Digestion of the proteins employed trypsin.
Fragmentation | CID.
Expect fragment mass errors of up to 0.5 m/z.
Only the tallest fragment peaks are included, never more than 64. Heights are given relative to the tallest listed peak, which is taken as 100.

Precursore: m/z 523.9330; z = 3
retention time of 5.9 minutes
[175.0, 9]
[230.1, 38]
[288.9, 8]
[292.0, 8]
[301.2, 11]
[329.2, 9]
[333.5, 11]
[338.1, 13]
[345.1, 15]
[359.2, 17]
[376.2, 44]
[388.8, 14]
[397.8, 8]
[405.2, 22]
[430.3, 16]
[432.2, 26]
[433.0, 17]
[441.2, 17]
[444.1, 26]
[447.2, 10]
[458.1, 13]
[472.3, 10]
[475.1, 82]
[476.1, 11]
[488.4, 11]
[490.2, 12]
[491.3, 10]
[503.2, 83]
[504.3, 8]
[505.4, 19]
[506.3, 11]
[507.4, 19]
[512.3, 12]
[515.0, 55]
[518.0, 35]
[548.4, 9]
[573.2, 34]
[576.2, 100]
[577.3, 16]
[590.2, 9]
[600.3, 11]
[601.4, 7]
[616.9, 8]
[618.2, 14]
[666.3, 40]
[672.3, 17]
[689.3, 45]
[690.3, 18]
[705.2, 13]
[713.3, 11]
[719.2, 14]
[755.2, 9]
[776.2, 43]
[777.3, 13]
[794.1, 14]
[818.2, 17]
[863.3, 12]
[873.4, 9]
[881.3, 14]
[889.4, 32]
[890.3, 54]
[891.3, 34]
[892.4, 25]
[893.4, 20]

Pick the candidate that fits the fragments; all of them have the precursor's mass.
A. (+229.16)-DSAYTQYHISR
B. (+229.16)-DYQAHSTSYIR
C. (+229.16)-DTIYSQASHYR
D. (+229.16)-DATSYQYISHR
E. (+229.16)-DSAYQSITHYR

Option E. Number of matched b and y ions: 7 for A, 4 for B, 6 for C, 4 for D and 15 for E.

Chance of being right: 0.99
Annotated peaks: 175.0: y1, 338.1: y2, 475.1: y3, 576.2: y4, 288.9: y4^2+, 689.3: y5, 776.2: y6, 432.2: b2, 503.2: b3, 666.3: b4, 397.8: b5^2+, 881.3: b6, 441.2: b6^2+, 548.4: b8^2+, 616.9: b9^2+, 672.3: y5-17, 345.1: b1 or y5^2+, 388.8: y6^2+ or b5-18^2+, 518.0: precursor-18^3+, 476.1: y3 13C, 504.3: b3 13C, 577.3: y4 13C, 690.3: y5 13C, 777.3: y6 13C